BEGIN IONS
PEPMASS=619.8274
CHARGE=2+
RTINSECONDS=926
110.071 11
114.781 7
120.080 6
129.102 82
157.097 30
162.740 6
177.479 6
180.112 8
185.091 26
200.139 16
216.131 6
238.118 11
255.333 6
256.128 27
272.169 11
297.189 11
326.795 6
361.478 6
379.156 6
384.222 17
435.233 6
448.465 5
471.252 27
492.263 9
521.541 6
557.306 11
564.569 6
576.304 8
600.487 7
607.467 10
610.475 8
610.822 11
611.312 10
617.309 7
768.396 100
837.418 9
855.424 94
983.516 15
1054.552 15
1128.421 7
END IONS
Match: SPAKSPNPSTPR, 99%
Modifications: none
Molecular formula: C52H87N17O18
Calculated mass: 1237.6415 Da
Mass error: -1.0 ppm
Share of listed intensity explained: 68%
Bond coverage: 7 of 11
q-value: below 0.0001
Protein: Ribosomal L1 domain-containing protein 1 (RSL1D1, O76021)
Protein's organism: Homo sapiens
Order not fixed by the main ion series: P6-N7, P8-T10, P11-R12
Assignments: 157.097 a2, 185.091 b2, 200.139 internal AK, 216.131 internal KS, 238.118 b3-H2O, 256.128 b3, 272.169 y2, 297.189 internal PAK, 384.222 b4, 471.252 b5, 492.263 y9(2+), 557.306 y5, 576.304 y11(2+), 610.822 prec-H2O(2+), 611.312 prec-NH3(2+), 768.396 y7, 837.418 y8-H2O, 855.424 y8, 983.516 y9, 1054.552 y10

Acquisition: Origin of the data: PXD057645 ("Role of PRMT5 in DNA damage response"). Species: Homo sapiens. The sample: treatment: untreated. Proteins were digested with trypsin. Acquired on Orbitrap Exploris 240 with HCD.